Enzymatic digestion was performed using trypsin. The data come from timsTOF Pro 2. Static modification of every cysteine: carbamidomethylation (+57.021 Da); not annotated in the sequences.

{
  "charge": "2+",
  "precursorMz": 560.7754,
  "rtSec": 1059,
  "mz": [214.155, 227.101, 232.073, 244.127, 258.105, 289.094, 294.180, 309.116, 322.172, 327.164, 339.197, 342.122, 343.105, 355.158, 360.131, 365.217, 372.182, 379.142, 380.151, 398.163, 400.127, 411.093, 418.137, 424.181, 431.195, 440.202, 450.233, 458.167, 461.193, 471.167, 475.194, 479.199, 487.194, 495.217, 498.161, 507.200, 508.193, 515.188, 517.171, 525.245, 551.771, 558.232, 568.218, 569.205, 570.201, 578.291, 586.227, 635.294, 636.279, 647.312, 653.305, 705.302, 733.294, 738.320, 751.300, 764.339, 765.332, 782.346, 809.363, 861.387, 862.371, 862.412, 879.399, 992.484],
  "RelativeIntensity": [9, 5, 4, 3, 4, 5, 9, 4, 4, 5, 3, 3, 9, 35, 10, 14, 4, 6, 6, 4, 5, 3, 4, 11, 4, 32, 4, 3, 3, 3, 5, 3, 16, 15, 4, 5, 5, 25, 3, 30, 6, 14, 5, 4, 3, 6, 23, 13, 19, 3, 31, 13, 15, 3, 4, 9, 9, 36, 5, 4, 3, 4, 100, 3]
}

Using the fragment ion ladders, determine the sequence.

Taking the precursor at m/z 560.7754 with its charge of 2+, we get a neutral mass of 1119.536 Da.

Starting from water plus a proton (19.018), the y series reads from the C-terminus:
y2 294.180: +275.162 = possibly F + K
y3 365.217: +71.037 = A
y4 525.245: +160.028 = C(+57.02)
y5 653.305: +128.060 = Q
y6 782.346: +129.041 = E
y7 879.399: +97.053 = P
y8 992.484: +113.085 = L/I
MH+ - last y ion: 128.06 = Q

What the steps support is QLPEQCA[275.162]; they leave the rest open. Any L could be I.

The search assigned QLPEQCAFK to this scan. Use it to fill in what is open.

275.162: FK, 275.163 by calculation
Calculated mass 1119.538 Da; observed 1119.536 Da.

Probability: 99%
Annotated peaks: 214.16: a2, 227.10: internal PE, 232.07: internal CA, 258.11: internal EQ, 289.09: internal QC, 294.18: y2, 322.17: b3-NH3, 339.20: b3, 355.16: internal PEQ, 360.13: internal QCA, 365.22: y3, 379.14: internal CAF, 400.13: internal EQC-H2O, 418.14: internal EQC, 431.20: y7-H2O++, 440.20: y7++, 450.23: b4-H2O, 507.20: internal QCAF, 515.19: internal PEQC, 525.25: y4, 551.77: precursor-H2O++, 578.29: b5-H2O, 586.23: internal PEQCA, 636.28: y5-NH3, 653.31: y5, 733.29: internal PEQCAF, 738.32: b6-H2O, 764.34: y6-H2O, 782.35: y6, 809.36: b7-H2O, 861.39: y7-H2O, 862.37: y7-NH3, 879.40: y7, 992.48: y8